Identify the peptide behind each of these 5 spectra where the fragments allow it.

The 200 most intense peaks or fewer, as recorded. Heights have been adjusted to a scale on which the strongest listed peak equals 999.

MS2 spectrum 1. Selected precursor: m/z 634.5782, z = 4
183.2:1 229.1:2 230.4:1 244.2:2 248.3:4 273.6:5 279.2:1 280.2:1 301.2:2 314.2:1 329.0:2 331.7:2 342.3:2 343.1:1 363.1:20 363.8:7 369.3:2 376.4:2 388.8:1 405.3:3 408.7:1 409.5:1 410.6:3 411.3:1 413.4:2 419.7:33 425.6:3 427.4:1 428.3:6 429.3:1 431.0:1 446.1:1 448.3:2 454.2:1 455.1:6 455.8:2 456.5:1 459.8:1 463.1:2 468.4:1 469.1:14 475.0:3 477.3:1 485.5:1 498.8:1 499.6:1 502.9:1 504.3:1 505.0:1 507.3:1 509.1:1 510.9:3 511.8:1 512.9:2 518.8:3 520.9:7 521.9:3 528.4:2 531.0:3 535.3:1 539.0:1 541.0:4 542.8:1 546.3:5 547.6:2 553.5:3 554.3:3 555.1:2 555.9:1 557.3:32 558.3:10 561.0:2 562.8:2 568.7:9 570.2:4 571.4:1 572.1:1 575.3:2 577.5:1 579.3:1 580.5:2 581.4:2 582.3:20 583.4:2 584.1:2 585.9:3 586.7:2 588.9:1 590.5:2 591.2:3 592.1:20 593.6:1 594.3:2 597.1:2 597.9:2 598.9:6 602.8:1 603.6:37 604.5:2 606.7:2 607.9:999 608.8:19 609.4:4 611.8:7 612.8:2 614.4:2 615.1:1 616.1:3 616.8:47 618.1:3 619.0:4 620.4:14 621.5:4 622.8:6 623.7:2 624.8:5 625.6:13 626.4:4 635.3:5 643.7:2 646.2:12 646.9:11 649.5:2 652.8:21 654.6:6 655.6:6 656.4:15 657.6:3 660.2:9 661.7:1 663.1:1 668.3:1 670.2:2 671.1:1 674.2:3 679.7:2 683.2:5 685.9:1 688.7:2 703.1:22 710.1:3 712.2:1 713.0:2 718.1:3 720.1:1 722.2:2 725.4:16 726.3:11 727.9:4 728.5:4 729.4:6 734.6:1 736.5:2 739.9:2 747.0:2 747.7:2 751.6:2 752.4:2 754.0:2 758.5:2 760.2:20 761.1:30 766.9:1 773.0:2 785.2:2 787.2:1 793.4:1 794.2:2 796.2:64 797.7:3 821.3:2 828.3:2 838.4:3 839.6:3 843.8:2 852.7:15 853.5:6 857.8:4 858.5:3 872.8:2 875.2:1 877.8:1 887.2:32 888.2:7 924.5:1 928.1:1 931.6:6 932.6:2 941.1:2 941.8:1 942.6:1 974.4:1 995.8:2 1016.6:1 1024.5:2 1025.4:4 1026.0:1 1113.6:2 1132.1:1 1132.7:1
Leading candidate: no peptide assigned

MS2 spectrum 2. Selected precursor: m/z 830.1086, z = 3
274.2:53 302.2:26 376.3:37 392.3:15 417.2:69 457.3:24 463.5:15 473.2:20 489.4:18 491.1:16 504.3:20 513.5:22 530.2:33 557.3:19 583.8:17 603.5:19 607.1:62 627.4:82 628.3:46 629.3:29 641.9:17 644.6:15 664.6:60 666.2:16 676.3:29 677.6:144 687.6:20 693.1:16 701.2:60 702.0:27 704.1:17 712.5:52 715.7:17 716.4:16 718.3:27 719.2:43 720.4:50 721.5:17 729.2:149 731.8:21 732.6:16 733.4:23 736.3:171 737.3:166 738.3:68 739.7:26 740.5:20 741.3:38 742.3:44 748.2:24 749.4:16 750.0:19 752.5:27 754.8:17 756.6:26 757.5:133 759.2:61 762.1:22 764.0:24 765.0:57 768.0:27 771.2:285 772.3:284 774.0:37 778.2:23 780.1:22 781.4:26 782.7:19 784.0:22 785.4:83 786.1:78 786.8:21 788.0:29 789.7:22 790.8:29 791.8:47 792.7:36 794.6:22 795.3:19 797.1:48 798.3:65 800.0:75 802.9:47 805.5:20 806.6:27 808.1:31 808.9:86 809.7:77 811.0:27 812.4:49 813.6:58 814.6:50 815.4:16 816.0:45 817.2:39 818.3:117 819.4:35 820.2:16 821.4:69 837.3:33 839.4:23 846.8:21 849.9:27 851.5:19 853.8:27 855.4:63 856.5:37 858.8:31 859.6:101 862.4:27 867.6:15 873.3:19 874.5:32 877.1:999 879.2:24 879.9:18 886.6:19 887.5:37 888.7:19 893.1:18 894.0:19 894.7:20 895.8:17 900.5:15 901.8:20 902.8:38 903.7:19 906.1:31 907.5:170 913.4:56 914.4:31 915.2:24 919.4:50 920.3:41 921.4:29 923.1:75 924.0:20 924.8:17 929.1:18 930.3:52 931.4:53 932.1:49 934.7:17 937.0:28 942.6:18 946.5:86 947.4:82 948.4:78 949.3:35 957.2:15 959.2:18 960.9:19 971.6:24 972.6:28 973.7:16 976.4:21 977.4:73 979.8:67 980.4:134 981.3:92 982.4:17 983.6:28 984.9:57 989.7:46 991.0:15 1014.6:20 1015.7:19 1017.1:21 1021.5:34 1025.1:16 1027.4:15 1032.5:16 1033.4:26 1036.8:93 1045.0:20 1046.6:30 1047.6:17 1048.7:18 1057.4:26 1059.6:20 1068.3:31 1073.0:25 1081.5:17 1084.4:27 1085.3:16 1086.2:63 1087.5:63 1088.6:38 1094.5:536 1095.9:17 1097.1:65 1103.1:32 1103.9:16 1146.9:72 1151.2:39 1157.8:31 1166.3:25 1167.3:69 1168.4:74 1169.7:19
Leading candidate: (+229.16)-ADIQNNIYNT(+79.97)ISTELIK(+229.16), 90%
Formula: C101[13C]8H181N24[15N]2O37P
Theoretical neutral mass: 2487.3028 Da
Cleavages seen: 5 of 16
Labelled peaks:
376.3  y1
729.2  b10++
736.3  b11-H3PO4++
771.2  b5
785.4  b11++
859.6  y12++
907.5  y13-H2O++
980.4  y14++ or b7-H2O
1094.5  y16++

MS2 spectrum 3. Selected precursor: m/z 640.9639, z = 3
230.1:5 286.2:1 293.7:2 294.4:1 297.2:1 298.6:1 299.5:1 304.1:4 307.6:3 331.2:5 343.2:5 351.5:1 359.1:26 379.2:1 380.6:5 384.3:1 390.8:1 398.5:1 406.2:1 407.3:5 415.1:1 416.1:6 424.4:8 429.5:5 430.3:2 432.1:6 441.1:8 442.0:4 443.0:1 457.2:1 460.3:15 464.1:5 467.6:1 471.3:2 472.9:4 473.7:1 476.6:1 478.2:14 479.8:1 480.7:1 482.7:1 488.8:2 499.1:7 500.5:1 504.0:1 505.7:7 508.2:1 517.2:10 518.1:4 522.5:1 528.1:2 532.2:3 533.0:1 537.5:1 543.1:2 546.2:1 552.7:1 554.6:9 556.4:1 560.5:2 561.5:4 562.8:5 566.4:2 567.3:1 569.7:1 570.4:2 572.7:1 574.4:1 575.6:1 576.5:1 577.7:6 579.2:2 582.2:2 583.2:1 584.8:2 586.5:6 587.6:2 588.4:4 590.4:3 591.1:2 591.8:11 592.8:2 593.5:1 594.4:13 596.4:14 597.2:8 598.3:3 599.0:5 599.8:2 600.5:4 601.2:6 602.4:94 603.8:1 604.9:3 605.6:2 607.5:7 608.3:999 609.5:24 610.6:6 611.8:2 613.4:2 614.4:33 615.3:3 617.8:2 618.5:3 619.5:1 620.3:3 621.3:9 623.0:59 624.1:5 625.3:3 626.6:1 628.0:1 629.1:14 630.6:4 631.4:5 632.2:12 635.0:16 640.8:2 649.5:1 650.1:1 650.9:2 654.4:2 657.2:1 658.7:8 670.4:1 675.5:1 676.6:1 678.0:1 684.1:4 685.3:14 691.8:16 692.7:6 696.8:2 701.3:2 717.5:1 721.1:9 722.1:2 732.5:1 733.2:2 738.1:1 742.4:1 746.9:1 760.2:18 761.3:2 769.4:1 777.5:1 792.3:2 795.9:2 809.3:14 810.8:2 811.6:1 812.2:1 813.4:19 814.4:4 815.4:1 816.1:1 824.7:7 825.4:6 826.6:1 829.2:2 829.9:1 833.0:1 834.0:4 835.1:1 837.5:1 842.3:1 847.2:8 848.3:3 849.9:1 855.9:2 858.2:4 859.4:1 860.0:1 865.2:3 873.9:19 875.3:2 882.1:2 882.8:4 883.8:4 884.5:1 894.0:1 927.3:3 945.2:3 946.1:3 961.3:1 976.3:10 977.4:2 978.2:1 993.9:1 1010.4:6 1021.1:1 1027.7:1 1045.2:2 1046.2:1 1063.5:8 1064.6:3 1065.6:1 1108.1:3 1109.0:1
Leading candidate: (+229.16)-EASPAQYS(+79.97)HSLHER, 75%; alternatively (+229.16)-EASPAQYSHS(+79.97)LHER, 20%
From protein: Valine/tyrosine/tryptophan amino-acid permease 1 (TAT1, P38085)
Labelled peaks, assuming the first:
359.1  b1
608.3  parent-H3PO4+++
614.4  b4
615.3  b4 M+1

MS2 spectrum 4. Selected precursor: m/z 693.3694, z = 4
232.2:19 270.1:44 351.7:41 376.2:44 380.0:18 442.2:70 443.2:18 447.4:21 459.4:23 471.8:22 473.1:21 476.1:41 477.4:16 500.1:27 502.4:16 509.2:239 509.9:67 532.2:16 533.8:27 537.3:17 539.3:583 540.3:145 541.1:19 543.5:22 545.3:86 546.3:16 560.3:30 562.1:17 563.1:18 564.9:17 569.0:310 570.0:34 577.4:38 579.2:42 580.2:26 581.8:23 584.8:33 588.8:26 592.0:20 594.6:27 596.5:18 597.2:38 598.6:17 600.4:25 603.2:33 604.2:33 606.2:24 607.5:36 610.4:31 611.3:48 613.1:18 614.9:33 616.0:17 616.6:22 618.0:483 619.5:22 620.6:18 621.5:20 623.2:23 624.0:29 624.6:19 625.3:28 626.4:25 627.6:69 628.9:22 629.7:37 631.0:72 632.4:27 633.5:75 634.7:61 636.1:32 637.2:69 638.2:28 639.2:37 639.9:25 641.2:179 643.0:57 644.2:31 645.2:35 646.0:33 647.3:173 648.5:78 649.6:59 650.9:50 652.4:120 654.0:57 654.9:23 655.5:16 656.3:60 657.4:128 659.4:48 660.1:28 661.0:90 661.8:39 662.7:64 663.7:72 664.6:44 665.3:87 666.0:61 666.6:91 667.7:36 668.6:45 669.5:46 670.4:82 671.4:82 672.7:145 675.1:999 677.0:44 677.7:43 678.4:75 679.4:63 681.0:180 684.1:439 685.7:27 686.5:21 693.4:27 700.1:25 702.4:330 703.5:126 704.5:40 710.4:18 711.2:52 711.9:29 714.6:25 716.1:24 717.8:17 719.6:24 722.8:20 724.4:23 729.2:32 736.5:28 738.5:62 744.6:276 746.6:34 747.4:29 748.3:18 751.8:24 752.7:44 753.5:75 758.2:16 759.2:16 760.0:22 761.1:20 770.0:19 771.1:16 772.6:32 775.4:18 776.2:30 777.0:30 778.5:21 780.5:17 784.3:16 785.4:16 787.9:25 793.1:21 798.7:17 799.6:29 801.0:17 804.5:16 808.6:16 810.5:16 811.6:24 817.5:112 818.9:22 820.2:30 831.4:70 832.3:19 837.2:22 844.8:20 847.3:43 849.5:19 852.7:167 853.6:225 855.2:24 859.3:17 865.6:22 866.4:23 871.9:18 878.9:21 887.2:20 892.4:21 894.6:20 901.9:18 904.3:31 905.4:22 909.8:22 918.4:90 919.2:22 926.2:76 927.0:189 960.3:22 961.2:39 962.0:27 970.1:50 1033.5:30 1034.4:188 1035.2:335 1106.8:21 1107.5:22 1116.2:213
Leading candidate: (+229.16)-LVPTLPTVSRISTSSSVGSST(+79.97)AASR, 20%; alternatively (+229.16)-LVPTLPTVSRISTSSSVGSSTAAS(+79.97)R, 15%; alternatively (+229.16)-LVPTLPTVSRISTSSS(+79.97)VGSSTAASR, 15%; alternatively (+229.16)-LVPTLPTVSRISTSSSVGSS(+79.97)TAASR, 10%
Labelled peaks, assuming the first:
539.3  b3
540.3  b3 M+1
545.3  y11++ or y16+++
641.2  y19+++
647.3  b10++
753.5  b5
817.5  y16++ or y9-H3PO4
1116.2  y23-H3PO4++ or y22++

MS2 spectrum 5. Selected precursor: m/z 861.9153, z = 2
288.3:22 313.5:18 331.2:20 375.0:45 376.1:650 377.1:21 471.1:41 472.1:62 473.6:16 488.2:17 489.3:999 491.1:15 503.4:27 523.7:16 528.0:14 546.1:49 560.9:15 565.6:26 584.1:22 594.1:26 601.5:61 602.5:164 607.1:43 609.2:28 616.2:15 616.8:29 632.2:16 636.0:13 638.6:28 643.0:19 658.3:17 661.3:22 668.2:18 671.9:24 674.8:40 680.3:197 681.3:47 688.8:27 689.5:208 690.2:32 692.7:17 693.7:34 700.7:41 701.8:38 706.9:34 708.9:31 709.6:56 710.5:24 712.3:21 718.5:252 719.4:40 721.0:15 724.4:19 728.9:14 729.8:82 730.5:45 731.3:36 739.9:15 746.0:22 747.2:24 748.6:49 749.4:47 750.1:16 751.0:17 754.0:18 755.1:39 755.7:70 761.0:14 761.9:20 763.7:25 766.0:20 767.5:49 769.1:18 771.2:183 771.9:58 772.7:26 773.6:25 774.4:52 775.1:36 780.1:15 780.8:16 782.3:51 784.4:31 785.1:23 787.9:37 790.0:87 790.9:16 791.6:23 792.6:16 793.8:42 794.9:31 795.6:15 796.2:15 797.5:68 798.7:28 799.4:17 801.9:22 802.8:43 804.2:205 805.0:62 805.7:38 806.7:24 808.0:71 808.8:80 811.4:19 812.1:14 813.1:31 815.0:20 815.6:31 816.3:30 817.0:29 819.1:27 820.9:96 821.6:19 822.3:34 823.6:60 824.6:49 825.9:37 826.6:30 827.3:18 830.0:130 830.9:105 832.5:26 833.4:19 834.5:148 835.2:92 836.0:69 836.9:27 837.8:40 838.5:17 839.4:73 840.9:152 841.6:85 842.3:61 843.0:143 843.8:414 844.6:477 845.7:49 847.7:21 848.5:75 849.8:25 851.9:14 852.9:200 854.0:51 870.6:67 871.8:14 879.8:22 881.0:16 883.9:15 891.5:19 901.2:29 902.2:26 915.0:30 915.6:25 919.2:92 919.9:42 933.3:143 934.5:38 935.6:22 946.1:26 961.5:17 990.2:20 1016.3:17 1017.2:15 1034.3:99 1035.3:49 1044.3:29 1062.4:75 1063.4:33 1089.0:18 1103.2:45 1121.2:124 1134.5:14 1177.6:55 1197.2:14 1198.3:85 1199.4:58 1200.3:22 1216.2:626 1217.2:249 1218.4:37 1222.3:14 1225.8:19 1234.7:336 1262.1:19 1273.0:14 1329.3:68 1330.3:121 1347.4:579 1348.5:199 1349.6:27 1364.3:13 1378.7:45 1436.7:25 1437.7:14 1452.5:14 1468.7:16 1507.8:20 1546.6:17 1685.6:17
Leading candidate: (+229.16)-NT(+79.97)NS(+79.97)NNSILK(+229.16), 98%
Formula: C60[13C]8H119N17[15N]2O28P2
Theoretical neutral mass: 1721.8156 Da
Cleavages seen: 5 of 9
From protein: Protein transport protein SBH1 (SBH1, P52870)
Labelled peaks:
376.1  y1
377.1  y1 M+1
489.3  y2
602.5  y3
689.5  y4
822.3  b5-H3PO4
852.9  parent-H2O++
1034.3  b6
1035.3  b6 M+1
1121.2  b7
1198.3  y8
1199.4  y8 M+1
1216.2  b8-H2O
1217.2  b8-H2O M+1
1234.7  b8
1330.3  b9-NH3
1347.4  b9
1348.5  b9 M+1

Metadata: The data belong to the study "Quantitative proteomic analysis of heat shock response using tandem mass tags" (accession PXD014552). The origin of the sample is Saccharomyces cerevisiae. Yeast proteome changes during the heat shock response were quantified with TMT 2-plex labelling to assess the precision of peptide-level quantitation using multinotch MS3. Each labelled mix combines two conditions, was fractionated by basic-pH reversed-phase chromatography, and was analysed as a series of fractions; three such experiments were run. Fragment m/z values are accurate only to about 0.5.